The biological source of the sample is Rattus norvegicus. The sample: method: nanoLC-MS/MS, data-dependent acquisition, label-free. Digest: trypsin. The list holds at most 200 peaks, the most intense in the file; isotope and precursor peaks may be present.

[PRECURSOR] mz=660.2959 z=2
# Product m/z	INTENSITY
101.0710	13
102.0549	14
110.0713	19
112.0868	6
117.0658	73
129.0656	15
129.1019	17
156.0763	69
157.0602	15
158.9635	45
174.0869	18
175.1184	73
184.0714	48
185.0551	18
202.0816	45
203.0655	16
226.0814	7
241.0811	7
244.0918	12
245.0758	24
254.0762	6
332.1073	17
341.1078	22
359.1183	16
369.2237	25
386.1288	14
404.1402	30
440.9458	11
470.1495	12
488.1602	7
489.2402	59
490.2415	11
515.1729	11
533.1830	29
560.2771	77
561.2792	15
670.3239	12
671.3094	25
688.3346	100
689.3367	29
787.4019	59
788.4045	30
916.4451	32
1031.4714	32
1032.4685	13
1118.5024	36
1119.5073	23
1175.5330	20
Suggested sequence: [Carbamidomethyl]-SGSDEVQAGQER
Confidence: probable
Mods: carbamidomethylation on the N-terminus | Calculated monoisotopic mass: 1318.5749 Da | Share of listed intensity explained: 78% | Backbone bonds with an ion: 9 of 11 | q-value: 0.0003 | Species: Rattus norvegicus | Order not fixed by the main ion series: G9-E11
Identified fragments: 175.12 y1+, 489.24 y4+, 560.28 y5+, 688.33 y6+, 787.40 y7+, 916.45 y8+, 1031.47 y9+, 1118.50 y10+, 1175.53 y11+, 202.08 b2+, 404.14 b4+, 533.18 b5+, 670.32 y6-H2O+, 671.31 y6-NH3+, 184.07 b2-H2O+, 386.13 b4-H2O+, 515.17 b5-H2O+, 117.07 a1+, 174.09 a2+, 129.07 internal AG, 185.06 internal SD-H2O, 203.07 internal SD, 245.08 internal DE, 332.11 internal SDE, 101.07 Q immonium, 102.05 E immonium, 112.09 R-NH3 immonium, 490.24 y4+ isotope, 561.28 y5+ isotope, 689.34 y6+ isotope, 788.40 y7+ isotope, 1032.47 y9+ isotope, 1119.51 y10+ isotope